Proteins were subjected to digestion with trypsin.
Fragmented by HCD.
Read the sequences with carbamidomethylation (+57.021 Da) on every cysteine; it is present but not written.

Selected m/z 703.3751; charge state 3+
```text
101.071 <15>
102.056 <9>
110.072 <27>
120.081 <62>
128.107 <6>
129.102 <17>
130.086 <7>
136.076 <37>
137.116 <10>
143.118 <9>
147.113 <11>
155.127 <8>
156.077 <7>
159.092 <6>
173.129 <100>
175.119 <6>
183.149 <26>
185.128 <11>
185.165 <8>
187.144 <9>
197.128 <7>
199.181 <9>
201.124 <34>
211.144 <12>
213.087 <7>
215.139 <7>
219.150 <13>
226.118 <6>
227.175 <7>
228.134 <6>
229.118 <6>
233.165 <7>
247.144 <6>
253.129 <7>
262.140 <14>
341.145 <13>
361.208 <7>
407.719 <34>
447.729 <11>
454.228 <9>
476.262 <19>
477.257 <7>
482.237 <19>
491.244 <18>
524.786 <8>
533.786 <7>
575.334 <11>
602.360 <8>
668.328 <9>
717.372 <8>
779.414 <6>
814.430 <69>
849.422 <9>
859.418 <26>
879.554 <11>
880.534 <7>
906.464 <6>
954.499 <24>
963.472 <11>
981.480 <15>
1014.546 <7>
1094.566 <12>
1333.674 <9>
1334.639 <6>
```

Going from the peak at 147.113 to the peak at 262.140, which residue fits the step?
The distance between the peaks is 115.027, which fits the residue mass of asparagine (N) with deamidation, 115.027.

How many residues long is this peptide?
A total of 20 residues.

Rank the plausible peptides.
TVPLAGHVGFDSLPDQLVN[Deamidated]K
Probability: 0.99

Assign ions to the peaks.
a2 = 173.129 | y7 = 814.430 | imm F = 120.081 | b2 = 201.124 | y7++ = 407.719 | imm H = 110.072 | PL-CO internal = 183.149 | y18++ = 954.499 | PLAGH internal = 476.262 | y1-H2O = 129.102 | imm Q = 101.071 | y2 = 262.140 | PDQ internal = 341.145 | PL internal = 211.144 | b11 = 1094.566 | LA internal = 185.128 | PLAGHV internal = 575.334 | y1 = 147.113 | y16++ = 849.422 | y12 = 1333.674 | PDQLVN[Deamidated] internal = 668.328 | LPDQ internal = 454.228 | y5 = 602.360 | y6 = 717.372 | VP internal = 197.128 | PD internal = 213.087 | y1-NH3 = 130.086 | y3 = 361.208 | y9 = 1014.546

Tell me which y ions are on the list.
y1, y2, y3, y5, y6, y7, y9, y12, y16 and y18.

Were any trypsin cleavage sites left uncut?
The peptide contains none.

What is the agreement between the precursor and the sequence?
Error in ppm: +4.0 (calculated m/z 703.3723).

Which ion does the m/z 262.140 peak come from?
The ion y2 accounts for m/z 262.140: the last 2 residues (NK), charge 1+.